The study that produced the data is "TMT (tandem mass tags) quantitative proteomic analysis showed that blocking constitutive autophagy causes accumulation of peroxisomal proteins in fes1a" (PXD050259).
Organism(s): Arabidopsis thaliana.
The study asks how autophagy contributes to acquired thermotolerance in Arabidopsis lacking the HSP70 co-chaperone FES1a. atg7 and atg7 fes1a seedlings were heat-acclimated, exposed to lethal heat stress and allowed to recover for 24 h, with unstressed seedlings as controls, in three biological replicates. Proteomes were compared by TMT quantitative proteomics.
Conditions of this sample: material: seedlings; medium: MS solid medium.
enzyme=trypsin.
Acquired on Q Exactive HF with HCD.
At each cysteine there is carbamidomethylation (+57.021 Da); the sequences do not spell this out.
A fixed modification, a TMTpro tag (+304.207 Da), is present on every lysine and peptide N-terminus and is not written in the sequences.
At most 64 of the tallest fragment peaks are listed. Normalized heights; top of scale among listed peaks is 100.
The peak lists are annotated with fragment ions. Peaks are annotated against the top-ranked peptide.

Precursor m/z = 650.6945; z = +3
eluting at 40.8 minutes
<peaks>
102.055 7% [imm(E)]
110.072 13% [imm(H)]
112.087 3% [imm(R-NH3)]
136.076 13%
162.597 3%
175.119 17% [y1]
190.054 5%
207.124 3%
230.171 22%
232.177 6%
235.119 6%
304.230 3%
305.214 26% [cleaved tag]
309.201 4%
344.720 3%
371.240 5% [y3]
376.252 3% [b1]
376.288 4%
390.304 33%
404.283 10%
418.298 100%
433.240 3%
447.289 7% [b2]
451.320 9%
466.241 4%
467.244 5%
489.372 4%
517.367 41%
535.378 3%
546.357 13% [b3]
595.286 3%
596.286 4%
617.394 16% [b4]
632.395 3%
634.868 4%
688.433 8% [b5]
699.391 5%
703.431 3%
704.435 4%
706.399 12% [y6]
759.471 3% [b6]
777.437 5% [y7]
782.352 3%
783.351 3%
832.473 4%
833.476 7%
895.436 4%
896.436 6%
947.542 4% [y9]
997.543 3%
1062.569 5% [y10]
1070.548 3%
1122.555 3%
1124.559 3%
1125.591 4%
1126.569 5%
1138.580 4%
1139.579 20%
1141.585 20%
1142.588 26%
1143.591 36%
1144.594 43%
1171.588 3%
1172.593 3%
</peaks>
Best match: AAVAAAEN[Deamidated]GLAPTHPVR, 99%
Mods: deamidation on N8 | Elemental formula: C79[13C]7H141N23[15N]2O26 | Monoisotopic mass: 1949.0655 Da | Precursor error: -2.0 ppm | Bonds covered: 12 of 16